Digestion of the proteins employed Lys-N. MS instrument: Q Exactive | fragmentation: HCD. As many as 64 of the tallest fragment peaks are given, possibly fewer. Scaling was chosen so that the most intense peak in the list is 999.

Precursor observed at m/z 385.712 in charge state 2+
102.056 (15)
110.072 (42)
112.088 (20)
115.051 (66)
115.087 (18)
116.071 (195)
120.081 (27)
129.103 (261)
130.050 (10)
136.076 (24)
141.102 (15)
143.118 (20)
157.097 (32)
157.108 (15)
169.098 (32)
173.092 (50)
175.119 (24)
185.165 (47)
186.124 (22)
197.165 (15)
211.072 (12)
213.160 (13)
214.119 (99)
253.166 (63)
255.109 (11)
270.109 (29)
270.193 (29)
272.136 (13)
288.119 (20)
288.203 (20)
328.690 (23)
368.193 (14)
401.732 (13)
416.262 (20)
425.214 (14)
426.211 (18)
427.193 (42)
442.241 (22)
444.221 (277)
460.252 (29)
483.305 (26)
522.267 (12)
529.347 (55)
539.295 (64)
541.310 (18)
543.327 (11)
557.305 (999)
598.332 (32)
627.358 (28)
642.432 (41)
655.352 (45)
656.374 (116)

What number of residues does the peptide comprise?
7 residues long.

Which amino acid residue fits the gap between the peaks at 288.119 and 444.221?
For a gap of 156.102, the match is arginine (R), with residue mass 156.101.

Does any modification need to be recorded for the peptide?
Nope.

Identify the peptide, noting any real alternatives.
1. NVLRPDG: confident

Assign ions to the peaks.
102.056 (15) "?"
110.072 (42) "?"
112.088 (20) "Imm-R-NH3"
115.051 (66) "?"
115.087 (18) "?"
116.071 (195) "?"
120.081 (27) "?"
129.103 (261) "?"
130.050 (10) "?"
136.076 (24) "?"
141.102 (15) "?"
143.118 (20) "?"
157.097 (32) "?"
157.108 (15) "?"
169.098 (32) "?"
173.092 (50) "?"
175.119 (24) "?"
185.165 (47) "int. VL-CO"
186.124 (22) "a2"
197.165 (15) "?"
211.072 (12) "?"
213.160 (13) "int. VL"
214.119 (99) "b2"
253.166 (63) "?"
255.109 (11) "?"
270.109 (29) "y3-H2O"
270.193 (29) "int. LR"
272.136 (13) "?"
288.119 (20) "y3"
288.203 (20) "?"
328.690 (23) "y6++"
368.193 (14) "?"
401.732 (13) "?"
416.262 (20) "?"
425.214 (14) "?"
426.211 (18) "y4-H2O"
427.193 (42) "y4-NH3"
442.241 (22) "?"
444.221 (277) "y4"
460.252 (29) "?"
483.305 (26) "b4"
522.267 (12) "?"
529.347 (55) "?"
539.295 (64) "y5-H2O"
541.310 (18) "?"
543.327 (11) "?"
557.305 (999) "y5"
598.332 (32) "?"
627.358 (28) "?"
642.432 (41) "?"
655.352 (45) "?"
656.374 (116) "y6"

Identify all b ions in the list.
b2 and b4.

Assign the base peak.
The peak at m/z 557.305 belongs to y5, i.e. the last 5 residues (LRPDG), charge 1+.

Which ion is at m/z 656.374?
m/z 656.374 is assigned as y6, that is, the last 6 residues (VLRPDG), charge 1+.

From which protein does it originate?
Asparagine--tRNA ligase, cytoplasmic (A0A1I8G0B8), residues 412 to 418; number of other genes with the same peptide: 5.